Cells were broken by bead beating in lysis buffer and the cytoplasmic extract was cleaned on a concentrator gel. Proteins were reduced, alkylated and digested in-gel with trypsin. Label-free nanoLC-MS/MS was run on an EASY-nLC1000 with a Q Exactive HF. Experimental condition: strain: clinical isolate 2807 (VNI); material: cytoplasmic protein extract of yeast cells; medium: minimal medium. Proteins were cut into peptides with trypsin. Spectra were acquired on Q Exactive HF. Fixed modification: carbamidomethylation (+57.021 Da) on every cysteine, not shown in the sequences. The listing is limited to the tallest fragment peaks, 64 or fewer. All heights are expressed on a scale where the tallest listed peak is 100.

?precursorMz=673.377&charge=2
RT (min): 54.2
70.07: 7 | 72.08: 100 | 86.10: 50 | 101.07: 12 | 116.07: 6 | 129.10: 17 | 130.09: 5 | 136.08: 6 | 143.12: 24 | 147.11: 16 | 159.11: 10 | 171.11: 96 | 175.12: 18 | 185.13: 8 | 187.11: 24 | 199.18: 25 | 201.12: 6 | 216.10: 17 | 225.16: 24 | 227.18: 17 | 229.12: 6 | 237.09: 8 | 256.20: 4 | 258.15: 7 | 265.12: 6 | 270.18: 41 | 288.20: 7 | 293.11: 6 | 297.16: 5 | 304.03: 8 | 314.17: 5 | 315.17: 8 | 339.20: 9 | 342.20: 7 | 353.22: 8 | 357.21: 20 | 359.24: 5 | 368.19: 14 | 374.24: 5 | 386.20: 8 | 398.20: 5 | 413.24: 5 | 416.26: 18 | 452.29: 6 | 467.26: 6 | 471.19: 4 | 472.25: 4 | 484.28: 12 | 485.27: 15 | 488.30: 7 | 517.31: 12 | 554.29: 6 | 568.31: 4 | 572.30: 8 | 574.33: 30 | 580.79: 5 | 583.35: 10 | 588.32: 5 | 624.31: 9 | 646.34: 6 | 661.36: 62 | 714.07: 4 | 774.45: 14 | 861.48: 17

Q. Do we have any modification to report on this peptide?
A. No.

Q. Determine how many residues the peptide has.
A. Residues: 14.

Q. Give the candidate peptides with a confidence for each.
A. VAVSQSISGTGALR - very high

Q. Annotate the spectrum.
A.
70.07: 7 none | 72.08: 100 imm V | 86.10: 50 imm L/I | 101.07: 12 imm Q | 116.07: 6 none | 129.10: 17 none | 130.09: 5 none | 136.08: 6 none | 143.12: 24 a2 | 147.11: 16 none | 159.11: 10 VS-CO internal | 171.11: 96 b2 | 175.12: 18 y1 | 185.13: 8 AL internal | 187.11: 24 VS internal | 199.18: 25 none | 201.12: 6 SI internal | 216.10: 17 SQ internal | 225.16: 24 none | 227.18: 17 none | 229.12: 6 none | 237.09: 8 none | 256.20: 4 none | 258.15: 7 AVS internal | 265.12: 6 none | 270.18: 41 b3 | 288.20: 7 y2 | 293.11: 6 none | 297.16: 5 VSQ-H2O internal | 304.03: 8 none | 314.17: 5 none | 315.17: 8 VSQ internal | 339.20: 9 b4-H2O | 342.20: 7 none | 353.22: 8 none | 357.21: 20 b4 | 359.24: 5 y3 | 368.19: 14 none | 374.24: 5 none | 386.20: 8 AVSQ internal | 398.20: 5 none | 413.24: 5 none | 416.26: 18 y4 | 452.29: 6 none | 467.26: 6 b5-H2O | 471.19: 4 none | 472.25: 4 none | 484.28: 12 none | 485.27: 15 b5 | 488.30: 7 none | 517.31: 12 y5 | 554.29: 6 b6-H2O | 568.31: 4 none | 572.30: 8 b6 | 574.33: 30 y6 | 580.79: 5 none | 583.35: 10 none | 588.32: 5 y12²⁺ | 624.31: 9 none | 646.34: 6 none | 661.36: 62 y7 | 714.07: 4 none | 774.45: 14 y8 | 861.48: 17 y9

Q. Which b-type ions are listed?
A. b2, b3, b4, b5 and b6.

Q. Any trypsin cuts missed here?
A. Zero missed sites.